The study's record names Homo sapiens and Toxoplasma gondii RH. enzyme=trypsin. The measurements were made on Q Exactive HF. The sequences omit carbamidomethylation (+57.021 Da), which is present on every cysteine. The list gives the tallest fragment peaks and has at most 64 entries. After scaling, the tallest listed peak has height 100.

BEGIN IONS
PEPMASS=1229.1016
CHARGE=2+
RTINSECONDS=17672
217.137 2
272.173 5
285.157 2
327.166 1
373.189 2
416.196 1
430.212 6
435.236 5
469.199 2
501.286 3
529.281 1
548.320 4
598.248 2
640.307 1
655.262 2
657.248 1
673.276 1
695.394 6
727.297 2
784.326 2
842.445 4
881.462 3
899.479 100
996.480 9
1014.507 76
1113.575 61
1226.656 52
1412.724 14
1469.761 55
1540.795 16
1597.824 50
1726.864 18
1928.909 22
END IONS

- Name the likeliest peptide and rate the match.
  #1 MIQGVSDEGAGWIVN(+0.98)GFFLYPR, 99%

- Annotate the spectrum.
  - 217.137: a2
- 272.173: y2
- 285.157: int. QGV
- 373.189: b3
- 430.212: b4
- 435.236: y3
- 501.286: a5
- 529.281: b5
- 548.320: y4
- 695.394: y5
- 899.479: y7
- 1014.507: y8
- 1113.575: y9
- 1226.656: y10
- 1469.761: y12
- 1540.795: y13
- 1597.824: y14
- 1726.864: y15
- 1928.909: y17

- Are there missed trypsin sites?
  None.